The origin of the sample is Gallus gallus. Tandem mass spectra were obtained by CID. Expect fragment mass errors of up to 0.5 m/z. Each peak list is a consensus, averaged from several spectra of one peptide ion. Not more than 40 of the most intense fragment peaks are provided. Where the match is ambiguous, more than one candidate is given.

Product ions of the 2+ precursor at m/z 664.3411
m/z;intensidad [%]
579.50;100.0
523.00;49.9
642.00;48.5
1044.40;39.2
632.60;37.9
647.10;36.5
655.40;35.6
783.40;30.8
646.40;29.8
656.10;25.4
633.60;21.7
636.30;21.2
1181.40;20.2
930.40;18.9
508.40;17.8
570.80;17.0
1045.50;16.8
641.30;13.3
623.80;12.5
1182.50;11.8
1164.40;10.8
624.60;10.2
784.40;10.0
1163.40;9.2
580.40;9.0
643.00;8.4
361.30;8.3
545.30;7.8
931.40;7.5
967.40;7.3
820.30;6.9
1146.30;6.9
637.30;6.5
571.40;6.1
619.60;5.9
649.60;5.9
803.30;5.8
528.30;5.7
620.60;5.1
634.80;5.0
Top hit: GILNM[+15.9949]FQM[+15.9949]TIK
Confidence: 0.99
Also possible: n/a
Modifications: oxidation on M5 and oxidation on M8
Theoretical neutral mass: 1326.6676 Da
Share of listed intensity explained: 57%
Source protein: Vitellogenin-2 (VTG2, P02845)
Organism: Gallus gallus
Order not shown by the fragments: G1-I2, T9-I10
Assigned peaks:
- y3, 361.30
- y4, 508.40
- y8^2, 523.00
- b5-NH3, 528.30
- b5, 545.30
- y9^2, 579.50
- y5, 636.30
- y5+i, 637.30
- parent-H2O^2, 655.40
- y6, 783.40
- y6+i, 784.40
- b7-NH3, 803.30
- b7, 820.30
- y7, 930.40
- y7+i, 931.40
- b8, 967.40
- y8, 1044.40
- y8+i, 1045.50
- b10, 1181.40
- b10+i, 1182.50